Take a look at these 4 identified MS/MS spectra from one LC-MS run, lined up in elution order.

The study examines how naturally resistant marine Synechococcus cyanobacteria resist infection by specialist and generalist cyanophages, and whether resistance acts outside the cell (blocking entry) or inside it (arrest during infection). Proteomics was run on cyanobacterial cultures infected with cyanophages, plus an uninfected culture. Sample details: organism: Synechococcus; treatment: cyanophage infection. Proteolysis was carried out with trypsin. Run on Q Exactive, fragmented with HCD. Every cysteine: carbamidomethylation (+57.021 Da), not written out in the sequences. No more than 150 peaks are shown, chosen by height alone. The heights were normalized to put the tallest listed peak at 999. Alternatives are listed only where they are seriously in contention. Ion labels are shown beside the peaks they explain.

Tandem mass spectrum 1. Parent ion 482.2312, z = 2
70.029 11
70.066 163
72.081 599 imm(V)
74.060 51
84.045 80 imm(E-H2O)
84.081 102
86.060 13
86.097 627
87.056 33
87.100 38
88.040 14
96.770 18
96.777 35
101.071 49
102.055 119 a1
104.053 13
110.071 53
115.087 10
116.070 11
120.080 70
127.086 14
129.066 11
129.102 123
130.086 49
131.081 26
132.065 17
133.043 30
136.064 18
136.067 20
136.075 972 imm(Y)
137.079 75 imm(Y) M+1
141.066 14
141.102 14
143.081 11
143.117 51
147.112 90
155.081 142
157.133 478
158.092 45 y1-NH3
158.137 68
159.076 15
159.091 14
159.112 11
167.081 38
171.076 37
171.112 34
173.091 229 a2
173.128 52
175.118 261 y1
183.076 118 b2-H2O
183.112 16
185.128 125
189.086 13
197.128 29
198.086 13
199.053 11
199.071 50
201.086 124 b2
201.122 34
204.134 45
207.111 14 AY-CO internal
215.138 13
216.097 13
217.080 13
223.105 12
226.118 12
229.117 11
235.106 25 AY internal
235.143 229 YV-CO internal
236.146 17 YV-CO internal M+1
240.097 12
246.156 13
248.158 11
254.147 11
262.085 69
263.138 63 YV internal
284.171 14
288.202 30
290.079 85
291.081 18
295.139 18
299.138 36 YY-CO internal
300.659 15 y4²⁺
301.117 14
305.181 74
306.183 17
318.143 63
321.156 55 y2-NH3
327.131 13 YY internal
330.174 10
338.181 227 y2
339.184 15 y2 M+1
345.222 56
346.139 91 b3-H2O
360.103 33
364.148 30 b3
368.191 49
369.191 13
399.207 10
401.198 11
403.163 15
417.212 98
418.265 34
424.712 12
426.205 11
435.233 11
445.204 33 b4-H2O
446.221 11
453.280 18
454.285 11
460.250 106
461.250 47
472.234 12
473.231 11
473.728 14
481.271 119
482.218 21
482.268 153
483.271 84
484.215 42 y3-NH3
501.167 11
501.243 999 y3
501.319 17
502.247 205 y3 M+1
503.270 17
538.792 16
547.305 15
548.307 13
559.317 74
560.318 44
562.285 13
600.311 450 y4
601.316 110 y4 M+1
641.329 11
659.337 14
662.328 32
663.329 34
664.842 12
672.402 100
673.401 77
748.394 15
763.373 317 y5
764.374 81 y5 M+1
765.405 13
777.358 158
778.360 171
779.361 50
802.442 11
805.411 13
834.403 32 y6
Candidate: EAYVYYR [almost certain]
Calculated mass: 962.4498 Da
Cleavages seen: 6 of 6
Observed mass: 962.448 Da

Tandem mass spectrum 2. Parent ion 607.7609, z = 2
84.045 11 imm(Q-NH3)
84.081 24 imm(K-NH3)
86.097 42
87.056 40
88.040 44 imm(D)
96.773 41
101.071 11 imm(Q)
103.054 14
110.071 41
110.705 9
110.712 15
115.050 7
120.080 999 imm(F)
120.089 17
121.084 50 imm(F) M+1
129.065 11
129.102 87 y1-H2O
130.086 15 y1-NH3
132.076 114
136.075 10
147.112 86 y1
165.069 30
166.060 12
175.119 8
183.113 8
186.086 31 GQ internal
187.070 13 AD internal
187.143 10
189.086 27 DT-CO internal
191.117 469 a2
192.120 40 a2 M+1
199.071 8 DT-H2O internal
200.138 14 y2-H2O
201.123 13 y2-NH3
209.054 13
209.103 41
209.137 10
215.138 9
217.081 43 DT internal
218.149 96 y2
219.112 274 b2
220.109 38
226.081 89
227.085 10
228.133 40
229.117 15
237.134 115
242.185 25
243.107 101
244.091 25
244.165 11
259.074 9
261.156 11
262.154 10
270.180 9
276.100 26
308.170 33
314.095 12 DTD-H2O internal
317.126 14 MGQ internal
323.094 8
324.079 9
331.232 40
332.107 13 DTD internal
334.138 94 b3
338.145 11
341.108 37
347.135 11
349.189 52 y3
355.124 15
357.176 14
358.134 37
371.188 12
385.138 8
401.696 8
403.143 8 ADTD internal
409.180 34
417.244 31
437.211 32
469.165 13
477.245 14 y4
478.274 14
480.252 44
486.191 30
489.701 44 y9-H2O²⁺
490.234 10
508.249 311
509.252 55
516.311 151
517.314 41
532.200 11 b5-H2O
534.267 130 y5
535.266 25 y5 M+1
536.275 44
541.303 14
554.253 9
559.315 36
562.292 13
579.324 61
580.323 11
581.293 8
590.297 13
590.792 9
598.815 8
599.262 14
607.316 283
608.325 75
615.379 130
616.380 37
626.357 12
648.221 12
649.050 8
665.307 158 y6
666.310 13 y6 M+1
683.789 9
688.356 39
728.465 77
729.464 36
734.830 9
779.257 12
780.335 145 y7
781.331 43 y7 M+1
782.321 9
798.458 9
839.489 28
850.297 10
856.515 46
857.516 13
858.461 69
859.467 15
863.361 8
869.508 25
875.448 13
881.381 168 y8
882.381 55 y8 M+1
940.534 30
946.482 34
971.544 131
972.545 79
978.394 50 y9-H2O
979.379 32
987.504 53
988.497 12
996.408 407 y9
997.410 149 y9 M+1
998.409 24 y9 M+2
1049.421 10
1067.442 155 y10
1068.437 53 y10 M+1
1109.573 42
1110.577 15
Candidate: FADTDMGQMAK [almost certain]
Calculated mass: 1213.5107 Da
Cleavages seen: 10 of 10
Observed mass: 1213.507 Da
Likely co-fragmented peptide: NQDQLVGQIAK, 2+, precursor 607.33. Ions: 243.11 [b2] | 331.23 [y3] | 358.13 [b3] | 486.19 [b4] | 516.31 [y5] | 615.38 [y6] | 728.47 [y7] | 971.54 [y9]

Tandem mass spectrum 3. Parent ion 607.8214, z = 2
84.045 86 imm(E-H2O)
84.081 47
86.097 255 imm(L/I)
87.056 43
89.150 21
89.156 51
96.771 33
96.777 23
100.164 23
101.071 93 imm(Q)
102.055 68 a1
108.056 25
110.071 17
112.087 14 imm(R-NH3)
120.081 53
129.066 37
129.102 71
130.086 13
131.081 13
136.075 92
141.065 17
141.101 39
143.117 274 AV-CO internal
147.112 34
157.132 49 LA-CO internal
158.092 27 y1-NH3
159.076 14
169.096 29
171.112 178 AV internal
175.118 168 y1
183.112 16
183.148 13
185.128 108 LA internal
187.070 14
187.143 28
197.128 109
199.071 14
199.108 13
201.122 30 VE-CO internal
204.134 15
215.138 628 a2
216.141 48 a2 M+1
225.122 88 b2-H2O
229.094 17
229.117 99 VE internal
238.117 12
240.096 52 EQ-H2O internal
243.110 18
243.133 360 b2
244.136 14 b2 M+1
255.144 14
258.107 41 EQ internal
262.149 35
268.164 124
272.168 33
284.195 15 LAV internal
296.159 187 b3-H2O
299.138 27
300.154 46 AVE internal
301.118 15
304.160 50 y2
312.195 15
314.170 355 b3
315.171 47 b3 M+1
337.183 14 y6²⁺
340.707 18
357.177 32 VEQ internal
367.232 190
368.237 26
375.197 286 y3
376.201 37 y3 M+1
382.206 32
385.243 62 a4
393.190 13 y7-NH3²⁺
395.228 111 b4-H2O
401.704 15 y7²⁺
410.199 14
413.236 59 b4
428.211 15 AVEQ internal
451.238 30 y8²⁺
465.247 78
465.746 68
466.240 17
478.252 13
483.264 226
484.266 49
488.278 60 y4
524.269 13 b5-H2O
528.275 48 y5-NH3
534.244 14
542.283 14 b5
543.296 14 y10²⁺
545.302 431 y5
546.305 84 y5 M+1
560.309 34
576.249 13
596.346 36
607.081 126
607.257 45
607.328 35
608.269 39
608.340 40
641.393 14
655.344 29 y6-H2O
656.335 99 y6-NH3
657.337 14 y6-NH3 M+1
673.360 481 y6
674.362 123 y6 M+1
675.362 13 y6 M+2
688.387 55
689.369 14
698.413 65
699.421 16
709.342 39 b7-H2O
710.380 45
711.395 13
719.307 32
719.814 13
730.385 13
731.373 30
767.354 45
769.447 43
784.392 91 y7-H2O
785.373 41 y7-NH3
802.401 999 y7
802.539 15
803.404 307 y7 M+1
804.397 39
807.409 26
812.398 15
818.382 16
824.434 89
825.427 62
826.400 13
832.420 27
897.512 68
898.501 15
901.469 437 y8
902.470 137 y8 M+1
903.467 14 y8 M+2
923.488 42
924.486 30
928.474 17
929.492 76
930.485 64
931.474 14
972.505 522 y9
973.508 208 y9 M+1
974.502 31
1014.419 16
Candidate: ELAVEQGIAER [almost certain]
Calculated mass: 1213.6303 Da
Cleavages seen: 10 of 10
Observed mass: 1213.628 Da

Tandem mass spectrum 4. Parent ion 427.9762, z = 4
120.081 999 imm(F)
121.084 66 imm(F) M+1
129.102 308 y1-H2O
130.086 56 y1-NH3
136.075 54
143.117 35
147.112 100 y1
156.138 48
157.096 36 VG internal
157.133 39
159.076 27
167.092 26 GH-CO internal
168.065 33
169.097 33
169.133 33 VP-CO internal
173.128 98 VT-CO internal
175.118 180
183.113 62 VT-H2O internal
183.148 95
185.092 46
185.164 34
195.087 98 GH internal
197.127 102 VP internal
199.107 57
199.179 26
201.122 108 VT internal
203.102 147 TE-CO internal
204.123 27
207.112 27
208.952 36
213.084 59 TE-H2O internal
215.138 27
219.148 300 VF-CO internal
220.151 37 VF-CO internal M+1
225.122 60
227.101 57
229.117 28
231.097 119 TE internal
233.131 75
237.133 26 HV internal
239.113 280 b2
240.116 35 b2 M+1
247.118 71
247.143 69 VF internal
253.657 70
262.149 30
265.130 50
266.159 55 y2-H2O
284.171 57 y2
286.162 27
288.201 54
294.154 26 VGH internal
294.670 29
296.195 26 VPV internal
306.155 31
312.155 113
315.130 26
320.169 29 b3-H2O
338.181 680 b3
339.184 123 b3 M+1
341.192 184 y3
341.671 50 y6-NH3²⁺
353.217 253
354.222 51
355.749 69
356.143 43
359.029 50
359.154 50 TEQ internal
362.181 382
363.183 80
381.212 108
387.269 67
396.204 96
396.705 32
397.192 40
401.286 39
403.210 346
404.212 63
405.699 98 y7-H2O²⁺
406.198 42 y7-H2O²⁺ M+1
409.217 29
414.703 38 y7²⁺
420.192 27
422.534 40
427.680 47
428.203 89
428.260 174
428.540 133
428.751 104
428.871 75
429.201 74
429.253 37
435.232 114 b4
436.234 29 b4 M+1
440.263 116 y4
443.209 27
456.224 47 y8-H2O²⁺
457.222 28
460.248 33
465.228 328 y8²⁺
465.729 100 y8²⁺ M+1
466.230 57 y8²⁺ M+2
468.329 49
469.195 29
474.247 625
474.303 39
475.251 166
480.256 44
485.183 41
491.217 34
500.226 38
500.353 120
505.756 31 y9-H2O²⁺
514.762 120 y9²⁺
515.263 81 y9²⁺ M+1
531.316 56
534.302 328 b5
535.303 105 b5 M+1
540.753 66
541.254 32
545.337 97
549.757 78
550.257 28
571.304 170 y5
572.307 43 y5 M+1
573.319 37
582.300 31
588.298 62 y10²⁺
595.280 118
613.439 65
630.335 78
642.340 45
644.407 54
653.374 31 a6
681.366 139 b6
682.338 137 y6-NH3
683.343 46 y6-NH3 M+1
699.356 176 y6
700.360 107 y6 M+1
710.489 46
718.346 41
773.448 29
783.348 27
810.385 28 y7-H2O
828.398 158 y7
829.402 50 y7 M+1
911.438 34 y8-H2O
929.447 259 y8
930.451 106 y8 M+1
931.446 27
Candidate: THVPVFVTEQMVGHK [almost certain]
Calculated mass: 1707.8767 Da
Cleavages seen: 13 of 14
Observed mass: 1707.876 Da